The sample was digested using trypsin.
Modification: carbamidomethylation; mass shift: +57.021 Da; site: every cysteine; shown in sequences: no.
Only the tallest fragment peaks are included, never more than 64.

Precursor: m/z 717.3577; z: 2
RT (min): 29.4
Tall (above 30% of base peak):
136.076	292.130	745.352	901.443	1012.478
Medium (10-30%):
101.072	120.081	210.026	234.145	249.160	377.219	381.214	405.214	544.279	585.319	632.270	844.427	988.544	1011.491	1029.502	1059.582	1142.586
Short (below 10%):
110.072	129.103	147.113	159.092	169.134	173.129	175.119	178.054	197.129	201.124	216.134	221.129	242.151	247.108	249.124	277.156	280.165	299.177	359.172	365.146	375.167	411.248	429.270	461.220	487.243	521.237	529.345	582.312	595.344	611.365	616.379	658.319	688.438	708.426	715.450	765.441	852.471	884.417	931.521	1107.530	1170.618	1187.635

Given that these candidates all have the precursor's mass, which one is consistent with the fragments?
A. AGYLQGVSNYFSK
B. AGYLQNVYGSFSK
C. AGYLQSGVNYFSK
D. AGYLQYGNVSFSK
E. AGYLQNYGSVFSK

AGYLQGVSNYFSK (A).

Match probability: 0.99
Fragment matches: y1 147.11, y2 234.15, y3 381.21, y4 544.28, y5 658.32, y6 745.35, y7 844.43, y8 901.44, y9 1029.50, y10 1142.59, b3 292.13, b4 405.21, y1-H2O 129.10, y2-H2O 216.13, y8-NH3 884.42, y9-H2O 1011.49, y9-NH3 1012.48, a2 101.07, a4 377.22, internal LQ 242.15, internal YL-CO 249.16, internal YL 277.16, internal SNY 365.15, Imm-F 120.08, Imm-Y 136.08